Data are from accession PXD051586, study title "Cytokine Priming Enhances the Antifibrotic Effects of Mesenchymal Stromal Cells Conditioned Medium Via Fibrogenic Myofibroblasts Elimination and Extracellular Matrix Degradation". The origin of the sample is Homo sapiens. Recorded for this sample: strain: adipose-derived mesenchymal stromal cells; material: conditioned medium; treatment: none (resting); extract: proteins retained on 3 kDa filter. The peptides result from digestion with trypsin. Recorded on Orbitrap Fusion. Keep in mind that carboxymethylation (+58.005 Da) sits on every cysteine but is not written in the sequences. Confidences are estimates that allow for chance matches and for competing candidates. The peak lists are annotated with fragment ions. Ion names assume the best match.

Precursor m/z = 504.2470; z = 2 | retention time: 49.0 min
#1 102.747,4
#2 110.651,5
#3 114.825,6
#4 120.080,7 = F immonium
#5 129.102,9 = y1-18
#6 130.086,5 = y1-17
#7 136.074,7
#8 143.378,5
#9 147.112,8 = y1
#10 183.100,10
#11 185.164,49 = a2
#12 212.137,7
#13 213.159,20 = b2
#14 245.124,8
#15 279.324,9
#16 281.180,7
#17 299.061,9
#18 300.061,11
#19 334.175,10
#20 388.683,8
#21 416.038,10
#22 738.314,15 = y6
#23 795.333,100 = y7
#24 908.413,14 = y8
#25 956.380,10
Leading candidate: VLGPFCGEK
P(correct): 0.98
Also possible: none in contention
Theoretical neutral mass: 1006.4794 Da; Bonds covered: 4 of 8; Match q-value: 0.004; From protein: Mannan-binding lectin serine protease 1 (MASP1, P48740); Protein's organism: Homo sapiens; Residues the ladder does not order: P4-E8